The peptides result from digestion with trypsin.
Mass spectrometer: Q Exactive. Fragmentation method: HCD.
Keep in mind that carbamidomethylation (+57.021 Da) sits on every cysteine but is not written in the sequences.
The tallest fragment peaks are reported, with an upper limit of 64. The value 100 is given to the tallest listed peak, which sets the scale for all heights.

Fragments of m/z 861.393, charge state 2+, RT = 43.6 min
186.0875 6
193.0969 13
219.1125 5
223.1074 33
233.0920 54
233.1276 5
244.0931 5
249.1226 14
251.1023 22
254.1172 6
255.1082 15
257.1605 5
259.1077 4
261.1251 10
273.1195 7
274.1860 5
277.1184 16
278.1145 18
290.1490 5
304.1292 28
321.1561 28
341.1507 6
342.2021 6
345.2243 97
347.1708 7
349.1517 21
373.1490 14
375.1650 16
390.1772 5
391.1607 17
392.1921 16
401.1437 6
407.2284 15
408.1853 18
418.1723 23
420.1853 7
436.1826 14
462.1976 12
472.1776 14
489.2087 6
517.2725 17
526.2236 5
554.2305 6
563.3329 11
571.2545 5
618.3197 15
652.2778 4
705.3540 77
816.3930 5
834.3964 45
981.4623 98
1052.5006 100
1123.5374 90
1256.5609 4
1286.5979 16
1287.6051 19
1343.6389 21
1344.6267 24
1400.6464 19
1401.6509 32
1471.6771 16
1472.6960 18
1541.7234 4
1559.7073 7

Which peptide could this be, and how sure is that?
YSAGGYAAFESTGDAVR, confident

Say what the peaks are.
186.0875 is internal-AGG, 219.1125 is internal-AF, 223.1074 is a_2, 233.0920 is b_2-18, 244.0931 is internal-GDA, 249.1226 is internal-FE-28, 251.1023 is b_2, 257.1605 is y_2-17, 259.1077 is internal-FE-18, 273.1195 is internal-SAGG, 274.1860 is y_2, 277.1184 is internal-FE, 278.1145 is internal-GGY, 290.1490 is internal-AAF, 304.1292 is b_3-18, 345.2243 is y_3, 349.1517 is internal-AGGY, 408.1853 is a_5, 418.1723 is b_5-18, 436.1826 is b_5, 517.2725 is y_5, 618.3197 is y_6, 652.2778 is b_7-18, 705.3540 is y_7, 834.3964 is y_8, 981.4623 is y_9, 1052.5006 is y_10, 1123.5374 is y_11, 1286.5979 is y_12, 1287.6051 is y_12 13C, 1400.6464 is y_14, 1401.6509 is y_14 13C, 1471.6771 is y_15

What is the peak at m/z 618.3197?
The signal at m/z 618.3197 corresponds to y_6, namely the last 6 residues (TGDAVR), charge 1+.